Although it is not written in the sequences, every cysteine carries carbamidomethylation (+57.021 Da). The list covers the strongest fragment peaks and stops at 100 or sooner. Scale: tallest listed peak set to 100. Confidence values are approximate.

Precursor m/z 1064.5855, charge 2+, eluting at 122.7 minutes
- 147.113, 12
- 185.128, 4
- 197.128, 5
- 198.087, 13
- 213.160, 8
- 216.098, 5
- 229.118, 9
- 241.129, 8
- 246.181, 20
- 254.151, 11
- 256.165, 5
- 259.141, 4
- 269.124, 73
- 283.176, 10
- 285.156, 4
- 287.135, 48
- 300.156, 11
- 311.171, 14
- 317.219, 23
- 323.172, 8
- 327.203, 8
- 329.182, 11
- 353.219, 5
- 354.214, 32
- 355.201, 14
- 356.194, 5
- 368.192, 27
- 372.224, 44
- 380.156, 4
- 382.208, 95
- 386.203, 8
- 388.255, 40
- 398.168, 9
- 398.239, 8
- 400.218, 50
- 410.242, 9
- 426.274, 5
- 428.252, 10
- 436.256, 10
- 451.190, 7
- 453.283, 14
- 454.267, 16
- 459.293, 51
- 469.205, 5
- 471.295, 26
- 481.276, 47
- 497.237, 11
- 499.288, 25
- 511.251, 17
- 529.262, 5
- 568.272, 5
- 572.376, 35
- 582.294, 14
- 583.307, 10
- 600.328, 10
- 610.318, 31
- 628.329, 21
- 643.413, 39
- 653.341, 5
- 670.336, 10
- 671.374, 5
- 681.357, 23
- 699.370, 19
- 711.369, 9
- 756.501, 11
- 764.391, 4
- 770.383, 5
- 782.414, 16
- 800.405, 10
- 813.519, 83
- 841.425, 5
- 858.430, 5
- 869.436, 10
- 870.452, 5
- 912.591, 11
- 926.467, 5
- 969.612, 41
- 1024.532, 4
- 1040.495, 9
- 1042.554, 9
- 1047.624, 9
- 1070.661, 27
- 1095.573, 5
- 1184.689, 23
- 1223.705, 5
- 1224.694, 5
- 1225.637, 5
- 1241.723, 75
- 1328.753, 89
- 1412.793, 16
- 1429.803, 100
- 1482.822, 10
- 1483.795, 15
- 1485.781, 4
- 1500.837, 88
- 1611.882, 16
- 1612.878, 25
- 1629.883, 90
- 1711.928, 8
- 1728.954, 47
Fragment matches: 147.113 [y(1) +K]; 246.181 [y(2) +V]; 317.219 [y(3) +A]; 388.255 [y(4) +A]; 459.293 [y(5) +A]; 572.376 [y(6) +L]; 643.413 [y(7) +A]; 756.501 [y(8) +L]; 813.519 [y(9) +G]; 912.591 [y(10) +V]; 969.612 [y(11) +G]; 1070.661 [y(12) +T]; 1184.689 [y(13) +N]; 1241.723 [y(14) +G]; 1328.753 [y(15) +S]; 1429.803 [y(16) +T]; 1500.837 [y(17) +A]; 1629.883 [y(18) +E]; 1728.954 [y(19) +V]; 287.135 [b(4)]; 400.218 [b(5) +I]; 499.288 [b(6) +V]; 628.329 [b(7) +E]; 699.370 [b(8) +A]; 1223.705 [y(14)-H2O]; 1224.694 [y(14)-NH3]; 1482.822 [y(17)-H2O]; 1611.882 [y(18)-H2O]; 1711.928 [y(19)-NH3]; 269.124 [b(4)-H2O]; 382.208 [b(5)-H2O]; 481.276 [b(6)-H2O]; 610.318 [b(7)-H2O]; 681.357 [b(8)-H2O]; 782.414 [b(9)-H2O]; 869.436 [b(10)-H2O]; 926.467 [b(11)-H2O]; 1040.495 [b(12)-H2O]; 259.141 [a(4)]; 372.224 [a(5)]; 471.295 [a(6)]; 671.374 [a(8)]; 185.128 [internal-LA]; 198.087 [internal-NT-H2O]; 213.160 [internal-IV]; 216.098 [internal-NT]; 229.118 [internal-VE]; 256.165 [internal-ALA]; 300.156 [internal-VEA]; 327.203 [internal-GVGL]; 329.182 [internal-GGTI]; 1612.878 [y(18)-H2O 13C]
Proposed peptide: AGGTIVEATSGNTGVGLALAAAVK
P(correct): 99%
Elemental formula: C91H158N26O32
Calculated mass: 2127.1535 Da
Intensity explained: 78%
Bonds covered: 20 of 23
Protein: Cystathionine beta-synthase (Bd3796, Q6MGX3)
Organism: Bdellovibrio bacteriovorus
Measured neutral mass: 2127.156 Da
Order taken from the database: A1-T4

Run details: enzyme=trypsin. Peptide fragmentation: HCD.